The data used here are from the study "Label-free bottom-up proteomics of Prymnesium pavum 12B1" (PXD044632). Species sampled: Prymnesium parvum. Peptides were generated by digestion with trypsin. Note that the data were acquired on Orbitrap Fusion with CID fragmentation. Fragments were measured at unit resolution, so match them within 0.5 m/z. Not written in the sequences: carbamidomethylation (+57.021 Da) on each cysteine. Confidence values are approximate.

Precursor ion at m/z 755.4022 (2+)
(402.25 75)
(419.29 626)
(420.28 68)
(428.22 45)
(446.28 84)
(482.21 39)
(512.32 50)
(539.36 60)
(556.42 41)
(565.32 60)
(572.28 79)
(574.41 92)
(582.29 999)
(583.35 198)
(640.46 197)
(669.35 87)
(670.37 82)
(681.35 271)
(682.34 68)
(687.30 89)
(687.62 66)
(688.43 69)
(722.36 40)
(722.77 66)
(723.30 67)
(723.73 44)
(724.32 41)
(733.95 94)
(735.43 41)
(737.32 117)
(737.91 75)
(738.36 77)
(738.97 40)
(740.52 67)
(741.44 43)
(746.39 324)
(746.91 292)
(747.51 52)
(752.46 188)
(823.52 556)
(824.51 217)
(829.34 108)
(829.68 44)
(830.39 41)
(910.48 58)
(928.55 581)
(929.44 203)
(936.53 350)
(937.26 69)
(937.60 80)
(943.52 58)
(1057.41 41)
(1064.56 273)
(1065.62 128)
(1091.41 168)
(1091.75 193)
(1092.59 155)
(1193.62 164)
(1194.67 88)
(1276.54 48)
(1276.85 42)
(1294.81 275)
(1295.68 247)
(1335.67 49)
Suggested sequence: SKTEQLAAVYPFR
Match confidence: 99%
Explained intensity: 72%
Protein match: V-type proton ATPase subunit C (AB1Y20_008614, A0AB34ITP9)
Position in protein: 25-37
Taxon: Prymnesium parvum
Observed mass: 1508.790 Da
Marked peaks: y3-NH3 = 402.25; y3 = 419.29; y3 iso1 = 420.28; b4-H2O = 428.22; b4 = 446.28; b5-H2O = 556.42; y4-NH3 = 565.32; b5 = 574.41; y4 = 582.29; y4 iso1 = 583.35; b6-H2O = 669.35; y5 = 681.35; y5 iso1 = 682.34; b6 = 687.30; y6-NH3 = 735.43; b7-H2O = 740.52; precursor-H2O^2 = 746.39; y6 = 752.46; y7 = 823.52; y7 iso1 = 824.51; b8 = 829.34; b9-H2O = 910.48; b9 = 928.55; b9 iso1 = 929.44; y8 = 936.53; y9 = 1064.56; y9 iso1 = 1065.62; y10 = 1193.62; y10 iso1 = 1194.67; y11 = 1294.81; y11 iso1 = 1295.68; b12 = 1335.67